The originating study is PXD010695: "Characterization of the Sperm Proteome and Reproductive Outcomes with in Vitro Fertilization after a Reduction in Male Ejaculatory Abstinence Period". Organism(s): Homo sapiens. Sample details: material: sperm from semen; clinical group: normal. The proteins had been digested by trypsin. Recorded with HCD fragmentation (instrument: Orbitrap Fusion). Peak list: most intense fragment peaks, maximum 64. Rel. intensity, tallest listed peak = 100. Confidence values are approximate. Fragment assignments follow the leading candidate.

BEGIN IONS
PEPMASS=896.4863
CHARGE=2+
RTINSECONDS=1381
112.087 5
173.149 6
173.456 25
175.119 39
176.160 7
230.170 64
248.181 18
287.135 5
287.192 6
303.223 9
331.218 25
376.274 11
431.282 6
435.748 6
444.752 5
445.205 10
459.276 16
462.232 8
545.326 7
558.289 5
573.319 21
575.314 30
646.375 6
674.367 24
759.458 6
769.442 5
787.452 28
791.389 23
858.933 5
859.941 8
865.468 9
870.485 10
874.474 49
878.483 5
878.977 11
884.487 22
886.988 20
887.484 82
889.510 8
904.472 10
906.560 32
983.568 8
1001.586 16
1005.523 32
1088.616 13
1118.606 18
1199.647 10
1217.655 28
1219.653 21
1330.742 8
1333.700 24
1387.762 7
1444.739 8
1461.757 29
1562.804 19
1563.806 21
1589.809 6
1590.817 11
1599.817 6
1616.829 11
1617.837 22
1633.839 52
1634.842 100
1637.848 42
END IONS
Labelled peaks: 175.119: y1 +R, 462.232: y4 +GTE, 575.314: y5 +L, 791.389: y7 +SE, 904.472: y8 +I, 1005.523: y9 +T, 1118.606: y10 +I, 1219.653: y11 +T, 1333.700: y12 +N, 1461.757: y13 +Q, 331.218: b1 +(tmt)-T, 459.276: b2 +Q, 573.319: b3 +N, 674.367: b4 +T, 787.452: b5 +I, 1001.586: b7 +TI, 1088.616: b8 +S, 1217.655: b9 +E, 1330.742: b10 +L, 1387.762: b11 +G, 287.135: y2-NH3, 445.205: y4-NH3, 558.289: y5-NH3, 1444.739: y13-NH3, 769.442: b5-H2O, 870.485: b6-H2O, 983.568: b7-H2O, 1199.647: b9-H2O, 303.223: a1, 431.282: a2, 545.326: a3, 646.375: a4, 759.458: a5, 887.484: p-H2O^2, 112.087: imm. R-NH3, 230.170: whole tag
Assignment: (tmt)-TQNTITISELGTER
How sure: firm, 99%
Theoretical neutral mass: 1790.9577 Da | Mass error: +0.2 ppm | Matched intensity: 55% | Cleavages seen: 12 of 13 | Species: Homo sapiens